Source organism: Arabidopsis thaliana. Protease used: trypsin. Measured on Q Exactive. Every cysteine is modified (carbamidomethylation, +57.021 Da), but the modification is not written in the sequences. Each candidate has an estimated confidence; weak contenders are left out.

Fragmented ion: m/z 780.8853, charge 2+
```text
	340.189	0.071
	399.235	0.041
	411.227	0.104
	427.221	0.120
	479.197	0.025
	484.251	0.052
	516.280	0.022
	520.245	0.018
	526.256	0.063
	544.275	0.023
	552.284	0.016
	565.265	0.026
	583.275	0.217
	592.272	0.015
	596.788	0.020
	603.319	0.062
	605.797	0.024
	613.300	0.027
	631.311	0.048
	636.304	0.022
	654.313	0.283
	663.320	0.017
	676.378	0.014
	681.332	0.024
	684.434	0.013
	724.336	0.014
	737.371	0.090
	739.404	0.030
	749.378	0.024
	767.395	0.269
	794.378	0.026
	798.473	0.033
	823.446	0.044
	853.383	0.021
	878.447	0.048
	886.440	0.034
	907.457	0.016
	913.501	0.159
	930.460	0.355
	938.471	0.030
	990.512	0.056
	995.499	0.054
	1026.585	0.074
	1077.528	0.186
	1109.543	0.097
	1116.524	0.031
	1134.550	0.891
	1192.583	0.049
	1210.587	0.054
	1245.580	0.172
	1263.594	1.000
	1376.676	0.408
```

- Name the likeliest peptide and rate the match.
  * SPIEGFYLAGDYTK, probability 99%

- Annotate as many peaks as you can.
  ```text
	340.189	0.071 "PIE internal"
	399.235	0.041 "none"
	411.227	0.104 "y3"
	427.221	0.120 "b4"
	479.197	0.025 "none"
	484.251	0.052 "none"
	516.280	0.022 "none"
	520.245	0.018 "none"
	526.256	0.063 "y4"
	544.275	0.023 "PIEGF internal"
	552.284	0.016 "none"
	565.265	0.026 "y5-H2O"
	583.275	0.217 "y5"
	592.272	0.015 "none"
	596.788	0.020 "none"
	603.319	0.062 "a6"
	605.797	0.024 "none"
	613.300	0.027 "b6-H2O"
	631.311	0.048 "b6"
	636.304	0.022 "y6-H2O"
	654.313	0.283 "y6"
	663.320	0.017 "none"
	676.378	0.014 "none"
	681.332	0.024 "none"
	684.434	0.013 "none"
	724.336	0.014 "none"
	737.371	0.090 "y13^2+"
	739.404	0.030 "none"
	749.378	0.024 "y7-H2O"
	767.395	0.269 "y7"
	794.378	0.026 "b7"
	798.473	0.033 "none"
	823.446	0.044 "none"
	853.383	0.021 "none"
	878.447	0.048 "none"
	886.440	0.034 "none"
	907.457	0.016 "b8"
	913.501	0.159 "none"
	930.460	0.355 "y8"
	938.471	0.030 "none"
	990.512	0.056 "none"
	995.499	0.054 "none"
	1026.585	0.074 "none"
	1077.528	0.186 "y9"
	1109.543	0.097 "none"
	1116.524	0.031 "none"
	1134.550	0.891 "y10"
	1192.583	0.049 "none"
	1210.587	0.054 "none"
	1245.580	0.172 "y11-H2O"
	1263.594	1.000 "y11"
	1376.676	0.408 "y12"
```